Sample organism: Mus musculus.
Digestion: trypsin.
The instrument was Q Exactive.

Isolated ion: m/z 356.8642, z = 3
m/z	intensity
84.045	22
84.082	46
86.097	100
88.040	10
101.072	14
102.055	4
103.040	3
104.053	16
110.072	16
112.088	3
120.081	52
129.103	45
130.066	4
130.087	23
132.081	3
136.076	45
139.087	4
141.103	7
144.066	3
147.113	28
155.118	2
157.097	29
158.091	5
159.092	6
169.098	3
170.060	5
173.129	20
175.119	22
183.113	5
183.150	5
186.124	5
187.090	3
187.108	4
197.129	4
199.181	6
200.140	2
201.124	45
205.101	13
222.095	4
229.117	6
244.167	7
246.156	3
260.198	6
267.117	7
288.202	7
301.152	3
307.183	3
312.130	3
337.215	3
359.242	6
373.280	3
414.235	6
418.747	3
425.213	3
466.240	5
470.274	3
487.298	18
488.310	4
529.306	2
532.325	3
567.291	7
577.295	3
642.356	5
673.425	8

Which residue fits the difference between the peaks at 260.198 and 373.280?
The peaks are 113.082 apart, matching leucine or isoleucine (L/I) with residue mass 113.084.

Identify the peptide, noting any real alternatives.
TMYGKDLIK (confidence 99%)

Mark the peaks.
y1 = 147.113; y2 = 260.198; y3 = 373.280; y4 = 488.310; y6 = 673.425; y6(2+) = 337.215; y7(2+) = 418.747; y1-H2O = 129.103; y1-NH3 = 130.087; a2 = 205.101; int(GKD) = 301.152; int(GKDL) = 414.235; Imm-K-NH3 = 84.082; Imm-L/I = 86.097; Imm-D = 88.040; Imm-M = 104.053; Imm-Y = 136.076

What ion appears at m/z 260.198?
That peak, m/z 260.198, is y2: the last 2 residues (IK), charge 1+.

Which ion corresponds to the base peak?
m/z 86.097 is labelled Imm-L/I, which refers to the immonium ion of leucine or isoleucine.